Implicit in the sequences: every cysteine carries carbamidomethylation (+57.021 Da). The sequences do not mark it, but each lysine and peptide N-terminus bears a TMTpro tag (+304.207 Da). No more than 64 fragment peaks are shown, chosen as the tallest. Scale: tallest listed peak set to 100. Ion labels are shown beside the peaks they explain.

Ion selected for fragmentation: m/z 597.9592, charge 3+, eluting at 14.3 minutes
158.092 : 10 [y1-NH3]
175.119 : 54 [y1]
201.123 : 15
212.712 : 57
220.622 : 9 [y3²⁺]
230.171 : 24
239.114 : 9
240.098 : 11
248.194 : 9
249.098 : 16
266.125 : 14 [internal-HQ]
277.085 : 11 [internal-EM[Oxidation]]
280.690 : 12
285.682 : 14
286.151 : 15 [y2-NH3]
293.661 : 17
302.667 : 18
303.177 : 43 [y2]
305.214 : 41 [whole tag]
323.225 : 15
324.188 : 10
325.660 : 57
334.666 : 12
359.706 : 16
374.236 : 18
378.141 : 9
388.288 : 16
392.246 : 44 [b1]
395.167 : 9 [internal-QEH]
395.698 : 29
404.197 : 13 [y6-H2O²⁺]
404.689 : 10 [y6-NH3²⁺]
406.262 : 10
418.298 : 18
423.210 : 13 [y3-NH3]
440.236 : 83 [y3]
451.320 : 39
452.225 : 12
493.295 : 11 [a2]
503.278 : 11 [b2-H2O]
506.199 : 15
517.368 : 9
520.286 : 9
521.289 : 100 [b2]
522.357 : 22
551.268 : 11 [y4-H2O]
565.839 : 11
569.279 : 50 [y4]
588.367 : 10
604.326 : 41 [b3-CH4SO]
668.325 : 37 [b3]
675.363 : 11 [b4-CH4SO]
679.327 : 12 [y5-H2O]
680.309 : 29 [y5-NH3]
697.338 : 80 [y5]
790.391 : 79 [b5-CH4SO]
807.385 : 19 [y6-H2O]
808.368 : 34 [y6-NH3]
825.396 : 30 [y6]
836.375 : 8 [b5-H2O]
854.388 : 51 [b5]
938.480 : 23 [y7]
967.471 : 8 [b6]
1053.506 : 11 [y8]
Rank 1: SEM[Oxidation]ADLQQEHQR
Reliability: 0.99
Mods: oxidation on M3; Chemical formula: C66[13C]7H119N21[15N]2O27S; Calculated monoisotopic mass: 1790.8542 Da; Backbone bonds with an ion: 11 of 11

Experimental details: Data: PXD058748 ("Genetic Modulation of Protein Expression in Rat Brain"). The sample analysed here came from Rattus norvegicus. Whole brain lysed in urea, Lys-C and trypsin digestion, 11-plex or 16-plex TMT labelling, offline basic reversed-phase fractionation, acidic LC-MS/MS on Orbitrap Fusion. The digest was prepared with trypsin. Which instrument and fragmentation? Orbitrap Fusion and HCD.